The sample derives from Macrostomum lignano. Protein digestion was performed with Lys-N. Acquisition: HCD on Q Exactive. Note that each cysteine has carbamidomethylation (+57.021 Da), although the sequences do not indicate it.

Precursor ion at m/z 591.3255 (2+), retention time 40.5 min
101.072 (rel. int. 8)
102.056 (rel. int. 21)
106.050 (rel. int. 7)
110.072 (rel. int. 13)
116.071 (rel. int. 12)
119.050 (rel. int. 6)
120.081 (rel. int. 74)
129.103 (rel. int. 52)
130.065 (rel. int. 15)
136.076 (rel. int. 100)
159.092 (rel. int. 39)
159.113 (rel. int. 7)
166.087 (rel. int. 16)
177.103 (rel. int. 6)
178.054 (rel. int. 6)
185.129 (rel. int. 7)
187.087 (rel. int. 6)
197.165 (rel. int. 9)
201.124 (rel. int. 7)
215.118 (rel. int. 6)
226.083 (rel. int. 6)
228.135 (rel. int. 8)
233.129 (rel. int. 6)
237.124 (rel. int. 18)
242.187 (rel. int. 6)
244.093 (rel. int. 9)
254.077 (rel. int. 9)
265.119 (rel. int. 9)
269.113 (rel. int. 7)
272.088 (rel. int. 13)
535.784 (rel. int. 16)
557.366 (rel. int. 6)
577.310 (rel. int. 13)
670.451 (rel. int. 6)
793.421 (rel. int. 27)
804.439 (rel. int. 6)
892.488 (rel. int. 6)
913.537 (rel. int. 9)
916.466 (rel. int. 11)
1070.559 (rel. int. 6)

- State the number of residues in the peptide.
  Length: 10 residues.

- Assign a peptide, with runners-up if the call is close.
  KLTTLLNEYS [99%]

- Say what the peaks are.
  136.076: Y immonium; 102.056: E immonium; 913.537: b8; 269.113: y2; 106.050: y1; 242.187: b2; 557.366: b5; 670.451: b6

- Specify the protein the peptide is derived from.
  60S acidic ribosomal protein P0 (A0A1I8IMU8), residues 16 to 25; number of other genes with the same peptide: 1.

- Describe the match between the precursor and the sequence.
  The calculated m/z comes out at 591.3243, for an error of +2.1 ppm.

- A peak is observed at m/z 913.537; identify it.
  m/z 913.537 corresponds to b8, i.e. the first 8 residues (KLTTLLNE), charge 1+.

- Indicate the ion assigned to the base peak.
  The m/z 136.076 peak is Y immonium, meaning the immonium ion of tyrosine.